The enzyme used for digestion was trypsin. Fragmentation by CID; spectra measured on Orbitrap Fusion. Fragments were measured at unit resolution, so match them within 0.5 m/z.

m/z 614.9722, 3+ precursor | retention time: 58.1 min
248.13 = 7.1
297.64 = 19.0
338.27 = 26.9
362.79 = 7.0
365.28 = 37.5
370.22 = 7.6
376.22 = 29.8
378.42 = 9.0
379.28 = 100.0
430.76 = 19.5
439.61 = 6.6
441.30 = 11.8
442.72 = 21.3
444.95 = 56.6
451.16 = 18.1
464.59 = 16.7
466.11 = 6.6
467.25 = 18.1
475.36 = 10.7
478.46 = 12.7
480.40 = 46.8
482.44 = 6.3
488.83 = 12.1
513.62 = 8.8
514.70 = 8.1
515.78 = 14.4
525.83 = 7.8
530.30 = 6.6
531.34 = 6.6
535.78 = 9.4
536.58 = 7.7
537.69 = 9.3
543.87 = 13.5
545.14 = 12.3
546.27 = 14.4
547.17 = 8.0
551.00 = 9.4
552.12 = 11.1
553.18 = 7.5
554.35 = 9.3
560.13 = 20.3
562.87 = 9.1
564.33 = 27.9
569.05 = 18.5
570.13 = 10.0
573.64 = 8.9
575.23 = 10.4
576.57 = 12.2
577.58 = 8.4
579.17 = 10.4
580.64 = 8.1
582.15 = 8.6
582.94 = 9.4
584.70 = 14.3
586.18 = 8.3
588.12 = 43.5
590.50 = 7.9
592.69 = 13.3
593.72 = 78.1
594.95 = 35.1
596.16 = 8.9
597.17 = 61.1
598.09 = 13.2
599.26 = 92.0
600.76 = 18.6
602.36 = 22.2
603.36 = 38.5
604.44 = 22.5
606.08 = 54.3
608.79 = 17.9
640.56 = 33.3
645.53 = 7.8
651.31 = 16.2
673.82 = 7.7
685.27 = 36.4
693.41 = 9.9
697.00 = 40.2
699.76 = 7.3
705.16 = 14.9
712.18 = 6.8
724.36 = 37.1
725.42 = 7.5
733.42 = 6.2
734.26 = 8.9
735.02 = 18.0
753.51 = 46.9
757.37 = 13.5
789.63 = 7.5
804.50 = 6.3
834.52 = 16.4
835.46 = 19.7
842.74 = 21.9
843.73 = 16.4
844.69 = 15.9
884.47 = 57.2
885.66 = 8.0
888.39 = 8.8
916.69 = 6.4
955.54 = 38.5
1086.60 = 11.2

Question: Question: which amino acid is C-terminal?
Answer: It is arginine (R).

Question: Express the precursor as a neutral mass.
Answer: Applying (m/z − 1.00728) × 3 yields 1841.895 Da.

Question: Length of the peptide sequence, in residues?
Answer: The peptide has 12 residues.

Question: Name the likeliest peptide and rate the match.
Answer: (tmt)-HGK(ac)YMAC(cam)C(cam)LLYR
Estimated probability: 99%

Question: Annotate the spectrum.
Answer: 338.27 y2 | 362.79 y5^2 | 379.28 b4^2 | 442.72 y6^2 | 444.95 b5^2 | 478.46 y7^2 | 480.40 b6^2 | 543.87 y8^2 | 564.33 y4 | 640.56 b8^2 | 697.00 b9^2 | 724.36 y5 | 725.42 y5 13C | 753.51 b10^2 | 884.47 y6 | 885.66 y6 13C | 955.54 y7 | 1086.60 y8